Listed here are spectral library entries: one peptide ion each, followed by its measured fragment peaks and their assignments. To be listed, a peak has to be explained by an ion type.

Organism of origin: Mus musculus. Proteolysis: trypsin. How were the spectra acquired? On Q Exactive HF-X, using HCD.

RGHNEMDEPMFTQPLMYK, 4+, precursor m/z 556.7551
297.640 28 b5²⁺
310.176 34 y2
420.674 64 b7²⁺
441.213 16 y3
485.195 65 b8²⁺
533.721 100 b9²⁺
651.354 79 y5
725.313 22 b6
762.384 18 y6-NH3
880.462 18 y7
969.381 35 b8
Estimated confidence: confident